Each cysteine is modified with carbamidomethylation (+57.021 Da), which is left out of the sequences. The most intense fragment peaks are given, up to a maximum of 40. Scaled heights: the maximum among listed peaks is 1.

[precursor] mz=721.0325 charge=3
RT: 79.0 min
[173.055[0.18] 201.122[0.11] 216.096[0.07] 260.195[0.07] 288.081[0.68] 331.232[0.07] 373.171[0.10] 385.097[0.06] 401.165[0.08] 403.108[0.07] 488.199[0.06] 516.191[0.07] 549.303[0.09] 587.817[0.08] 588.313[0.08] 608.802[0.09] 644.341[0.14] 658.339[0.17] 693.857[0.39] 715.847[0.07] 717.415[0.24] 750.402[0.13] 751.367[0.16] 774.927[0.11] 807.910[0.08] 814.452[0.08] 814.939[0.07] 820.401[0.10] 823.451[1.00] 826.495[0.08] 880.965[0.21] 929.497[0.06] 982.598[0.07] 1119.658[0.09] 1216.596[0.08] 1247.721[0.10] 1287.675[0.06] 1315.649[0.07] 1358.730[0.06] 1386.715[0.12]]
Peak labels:
ion	m/z
y2 +IK	260.20
y3 +A	331.23
y8	826.50
y9 +R	982.60
y10 +H	1119.66
y11 +Q	1247.72
y13(2+) +SV	717.42
y14(2+) +D	774.93
y15(2+) +P	823.45
y16(2+) +D	880.97
b2 +N(deam)G	173.06
b3 +D	288.08
b4 +L	401.17
b5 +D	516.19
y15-H2O(2+)	814.45
y15-NH3(2+)	814.94
a4	373.17
a5	488.20
Interpretation: N(deam)GDLDPDSVQHRPLEGVAIK
Reliability: probable
Intensity explained: 59% | Bond coverage: 12 of 19 | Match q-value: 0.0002 | Stretches of unproven order: N1-G2, S8-V9, P13-V17, I19-K20

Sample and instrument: Species: Mytilus edulis. Recorded for this sample: material: digestive gland mitochondria; extract: phosphoprotein enrichment; treatment: hypoxia-reoxygenation (10 min anoxia, 15 min reoxygenation). The protein sample was treated with trypsin for digestion. The mass spectrometer used for acquisition was Q Exactive.